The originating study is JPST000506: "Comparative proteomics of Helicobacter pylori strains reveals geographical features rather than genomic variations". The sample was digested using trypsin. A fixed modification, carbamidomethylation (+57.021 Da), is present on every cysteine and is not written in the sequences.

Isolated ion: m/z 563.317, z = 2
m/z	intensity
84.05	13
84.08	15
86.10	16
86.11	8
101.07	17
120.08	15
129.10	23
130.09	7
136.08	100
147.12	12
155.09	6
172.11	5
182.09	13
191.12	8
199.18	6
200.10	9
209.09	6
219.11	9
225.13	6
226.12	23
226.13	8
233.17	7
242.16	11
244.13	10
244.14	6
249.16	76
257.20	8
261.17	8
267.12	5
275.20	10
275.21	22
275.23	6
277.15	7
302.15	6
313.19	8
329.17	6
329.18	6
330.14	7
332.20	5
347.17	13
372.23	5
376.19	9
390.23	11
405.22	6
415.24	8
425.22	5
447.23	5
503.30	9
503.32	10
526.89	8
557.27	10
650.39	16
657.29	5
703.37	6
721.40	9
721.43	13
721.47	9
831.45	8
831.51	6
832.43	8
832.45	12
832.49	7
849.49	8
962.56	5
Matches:
  YLQAFLDKK | 99%
Modifications: none; Formula: C54H84N12O14; Calculated monoisotopic mass: 1124.6230 Da; Intensity explained: 51%; Bonds covered: 8 of 8; Source protein: Beta sliding clamp (dnaN, O25242); Neutral mass: 1124.619 Da
Interpreted peaks: 86.10 -> imm(L/I), 120.08 -> imm(F), 129.10 -> y1-H2O, 136.08 -> imm(Y), 147.12 -> y1, 249.16 -> a2, 257.20 -> y2-H2O, 275.21 -> y2, 277.15 -> b2, 332.20 -> int AFL, 372.23 -> y3-H2O, 376.19 -> int FLD, 390.23 -> y3, 405.22 -> b3, 447.23 -> int AFLD, 503.32 -> y4, 650.39 -> y5, 721.43 -> y6, 832.45 -> y7-NH3, 849.49 -> y7, 962.56 -> y8